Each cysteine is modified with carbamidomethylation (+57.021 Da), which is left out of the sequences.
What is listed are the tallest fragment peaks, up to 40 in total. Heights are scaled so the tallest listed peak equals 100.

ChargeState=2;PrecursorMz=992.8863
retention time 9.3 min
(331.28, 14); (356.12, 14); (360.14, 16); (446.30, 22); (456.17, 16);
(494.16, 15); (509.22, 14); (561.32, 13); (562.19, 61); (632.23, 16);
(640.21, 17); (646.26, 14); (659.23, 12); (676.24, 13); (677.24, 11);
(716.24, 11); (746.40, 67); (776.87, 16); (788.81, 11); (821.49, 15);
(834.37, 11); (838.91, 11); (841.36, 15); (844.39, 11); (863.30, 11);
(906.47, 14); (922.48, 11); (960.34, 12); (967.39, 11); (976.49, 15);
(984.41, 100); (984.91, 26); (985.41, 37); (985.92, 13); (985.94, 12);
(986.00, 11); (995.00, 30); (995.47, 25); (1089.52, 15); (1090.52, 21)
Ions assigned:
331.28  y3
446.30  y4
561.32  y5
632.23  y6
746.40  y7
1089.52  y10
776.87  y14++
834.37  y15++
562.19  b5
676.24  b6
844.39  y8-NH3
659.23  b6-NH3
716.24  b7-NH3
What it could be:
* SDDDENGYNNDNADDLAK (confidence 0.99)
PTMs: none
Molecular formula: C77H113N23O39
Monoisotopic mass: 1983.7566 Da
Precursor error: +0.7 ppm
Share of listed intensity explained: 35%
Backbone bonds with an ion: 10 of 17
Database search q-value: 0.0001
Protein's organism: Saccharomyces cerevisiae
Measured neutral mass: 1983.758 Da

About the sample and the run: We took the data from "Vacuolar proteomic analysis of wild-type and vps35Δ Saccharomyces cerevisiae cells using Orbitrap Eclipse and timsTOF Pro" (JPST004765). Organism: Saccharomyces cerevisiae. Digested with trypsin. Fragment m/z values are accurate only to about 0.5.